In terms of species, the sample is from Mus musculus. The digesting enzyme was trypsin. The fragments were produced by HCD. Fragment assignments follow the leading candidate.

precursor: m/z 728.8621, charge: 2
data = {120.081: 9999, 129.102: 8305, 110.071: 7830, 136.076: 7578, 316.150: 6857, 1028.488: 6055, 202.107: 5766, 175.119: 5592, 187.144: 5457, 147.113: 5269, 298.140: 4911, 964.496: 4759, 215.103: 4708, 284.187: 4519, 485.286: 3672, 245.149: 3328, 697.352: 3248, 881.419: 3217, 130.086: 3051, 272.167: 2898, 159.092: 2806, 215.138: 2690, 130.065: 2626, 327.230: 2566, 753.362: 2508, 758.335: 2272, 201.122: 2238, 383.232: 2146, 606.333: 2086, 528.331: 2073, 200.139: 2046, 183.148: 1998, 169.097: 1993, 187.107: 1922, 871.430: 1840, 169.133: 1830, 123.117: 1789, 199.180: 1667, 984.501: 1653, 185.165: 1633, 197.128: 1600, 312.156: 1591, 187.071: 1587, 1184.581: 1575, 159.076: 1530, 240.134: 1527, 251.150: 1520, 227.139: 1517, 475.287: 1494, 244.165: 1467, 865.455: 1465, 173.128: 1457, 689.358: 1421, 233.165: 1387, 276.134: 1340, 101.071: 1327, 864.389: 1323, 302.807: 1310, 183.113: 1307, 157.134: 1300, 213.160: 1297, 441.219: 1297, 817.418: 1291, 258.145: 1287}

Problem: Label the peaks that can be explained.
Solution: 147.113 -> y1; 475.287 -> y4; 606.333 -> y5; 753.362 -> y6; 881.419 -> y7; 441.219 -> y7++; 1028.488 -> y8; 215.103 -> b2; 316.150 -> b3; 129.102 -> y1-H2O; 130.086 -> y1-NH3; 817.418 -> y7-CH4SO; 864.389 -> y7-NH3; 964.496 -> y8-CH4SO; 298.140 -> b3-H2O; 187.107 -> a2; 101.071 -> imm Q; 120.081 -> imm F

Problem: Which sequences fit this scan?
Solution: VDTIFQM(ox)MNTLK
Certainty: 85%
Also possible: VDTIFQMM(ox)NTLK (confidence 15%)

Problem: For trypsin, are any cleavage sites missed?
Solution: Zero.

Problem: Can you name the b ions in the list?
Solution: b2 and b3.

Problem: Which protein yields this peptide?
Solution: Caspase-1 (Casp1, P29452), residues 257 to 268.

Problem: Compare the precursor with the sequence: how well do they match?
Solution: That is an error of -0.4 ppm, since the calculated m/z is 728.8624.